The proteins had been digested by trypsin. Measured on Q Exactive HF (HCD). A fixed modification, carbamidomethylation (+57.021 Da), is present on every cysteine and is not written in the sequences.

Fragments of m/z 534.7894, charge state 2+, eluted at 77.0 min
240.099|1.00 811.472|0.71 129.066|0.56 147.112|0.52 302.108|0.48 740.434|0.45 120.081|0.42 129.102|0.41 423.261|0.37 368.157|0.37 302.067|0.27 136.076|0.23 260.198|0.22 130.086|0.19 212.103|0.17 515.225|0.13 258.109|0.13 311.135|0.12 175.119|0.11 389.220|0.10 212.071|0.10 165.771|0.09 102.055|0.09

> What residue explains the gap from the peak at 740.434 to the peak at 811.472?
Measured gap 71.038 versus residue mass 71.037: a match to alanine (A).

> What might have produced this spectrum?
1) EQAGFLYIK, firm, 99%

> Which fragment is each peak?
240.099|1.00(b2-H2O) 811.472|0.71(y7) 129.066|0.56(AG internal) 147.112|0.52(y1) 302.108|0.48(?) 740.434|0.45(y6) 120.081|0.42(F immonium) 129.102|0.41(y1-H2O) 423.261|0.37(y3) 368.157|0.37(b4-H2O) 302.067|0.27(?) 136.076|0.23(Y immonium) 260.198|0.22(y2) 130.086|0.19(y1-NH3) 212.103|0.17(?) 515.225|0.13(b5-H2O) 258.109|0.13(b2) 311.135|0.12(b3-H2O) 175.119|0.11(?) 389.220|0.10(AGFL internal) 212.071|0.10(?) 165.771|0.09(?) 102.055|0.09(a1)

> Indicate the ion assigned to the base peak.
For m/z 240.099, the assignment is b2-H2O: the first 2 residues (EQ), charge 1+ after loss of water.